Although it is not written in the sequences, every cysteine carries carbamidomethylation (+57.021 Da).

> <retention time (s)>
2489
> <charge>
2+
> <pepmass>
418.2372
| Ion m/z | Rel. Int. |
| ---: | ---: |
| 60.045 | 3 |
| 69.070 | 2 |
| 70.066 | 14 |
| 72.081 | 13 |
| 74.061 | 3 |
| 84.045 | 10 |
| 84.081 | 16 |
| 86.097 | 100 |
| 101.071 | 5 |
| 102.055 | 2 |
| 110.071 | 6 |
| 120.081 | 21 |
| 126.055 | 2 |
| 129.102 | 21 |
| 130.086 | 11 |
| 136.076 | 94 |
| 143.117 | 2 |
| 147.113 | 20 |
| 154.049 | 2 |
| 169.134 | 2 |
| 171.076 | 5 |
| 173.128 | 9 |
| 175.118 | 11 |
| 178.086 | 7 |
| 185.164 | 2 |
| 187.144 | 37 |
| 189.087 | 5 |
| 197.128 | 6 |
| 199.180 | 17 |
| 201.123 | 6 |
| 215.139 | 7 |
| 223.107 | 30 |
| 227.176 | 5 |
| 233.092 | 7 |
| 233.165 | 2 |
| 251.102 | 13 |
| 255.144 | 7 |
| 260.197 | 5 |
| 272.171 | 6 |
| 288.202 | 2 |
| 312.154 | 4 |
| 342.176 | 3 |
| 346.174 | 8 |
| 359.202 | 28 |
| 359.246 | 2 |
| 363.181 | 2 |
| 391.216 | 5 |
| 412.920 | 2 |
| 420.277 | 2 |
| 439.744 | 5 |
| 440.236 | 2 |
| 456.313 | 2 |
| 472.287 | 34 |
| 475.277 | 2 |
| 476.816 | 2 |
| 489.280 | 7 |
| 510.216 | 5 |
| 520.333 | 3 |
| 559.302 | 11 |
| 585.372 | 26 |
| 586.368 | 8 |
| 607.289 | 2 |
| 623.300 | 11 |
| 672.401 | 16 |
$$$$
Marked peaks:
175.118 → y_1
272.171 → y_2
359.202 → y_3
472.287 → y_4
585.372 → y_5
672.401 → y_6
251.102 → b_2
255.144 → y_2-NH3
342.176 → y_3-NH3
233.092 → b_2-H2O
346.174 → b_3-H2O
223.107 → a_2
173.128 → int. SL-CO
199.180 → int. LI-CO
201.123 → int. SL
227.176 → int. LI
60.045 → immonium S
70.066 → immonium P
86.097 → immonium L/I
136.076 → immonium Y
Proposed sequence: YSLISPR (confidence 0.99)
Calculated monoisotopic mass: 834.4600 Da
Error: -0.1 ppm
Matched intensity: 60%
From protein: Uncharacterized protein (A0A7M6URV6)
Location: 251-257
Protein's organism: Nasonia vitripennis
Measured neutral mass: 834.460 Da

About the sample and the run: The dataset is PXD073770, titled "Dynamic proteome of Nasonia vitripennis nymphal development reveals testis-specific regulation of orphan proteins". The specimen is from Nasonia vitripennis. Proteolysis: trypsin. Instrument used: Q Exactive HF.